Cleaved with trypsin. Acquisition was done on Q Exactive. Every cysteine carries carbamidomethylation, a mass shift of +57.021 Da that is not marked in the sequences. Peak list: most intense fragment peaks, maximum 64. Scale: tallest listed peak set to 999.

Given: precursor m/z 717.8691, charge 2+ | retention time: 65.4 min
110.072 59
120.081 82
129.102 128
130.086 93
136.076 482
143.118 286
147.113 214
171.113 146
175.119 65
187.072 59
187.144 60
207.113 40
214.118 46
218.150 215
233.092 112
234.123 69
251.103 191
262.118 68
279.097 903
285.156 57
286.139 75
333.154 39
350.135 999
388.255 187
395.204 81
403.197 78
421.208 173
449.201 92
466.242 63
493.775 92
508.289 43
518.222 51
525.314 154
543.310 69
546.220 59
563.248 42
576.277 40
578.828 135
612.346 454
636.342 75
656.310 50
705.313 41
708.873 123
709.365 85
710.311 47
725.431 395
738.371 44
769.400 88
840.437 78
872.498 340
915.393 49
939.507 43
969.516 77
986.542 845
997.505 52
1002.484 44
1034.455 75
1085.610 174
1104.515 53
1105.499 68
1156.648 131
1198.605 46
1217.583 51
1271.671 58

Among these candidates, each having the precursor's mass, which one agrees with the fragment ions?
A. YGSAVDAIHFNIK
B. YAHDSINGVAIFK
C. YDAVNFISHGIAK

C, namely YDAVNFISHGIAK.

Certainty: high
Fragment ions: 110.072: immonium H, 120.081: immonium F, 129.102: y1-18, 130.086: y1-17, 136.076: immonium Y, 143.118: int(AV-28), 147.113: y1, 171.113: int(AV), 187.072: int(DA), 214.118: int(VN), 218.150: y2, 234.123: int(NF-28), 251.103: a2, 262.118: int(NF), 279.097: b2, 285.156: int(AVN), 286.139: int(DAV), 350.135: b3, 388.255: y4, 395.204: int(ISHG), 421.208: a4, 449.201: b4, 493.775: y9^2, 508.289: y5-17, 525.314: y5, 543.310: y10^2, 546.220: b5-17, 563.248: b5, 578.828: y11^2, 612.346: y6, 636.342: y12^2, 708.873: prec-18^2, 709.365: prec-17^2, 710.311: b6, 725.431: y7, 872.498: y8, 969.516: y9-17, 986.542: y9, 1085.610: y10, 1104.515: b10, 1156.648: y11, 1271.671: y12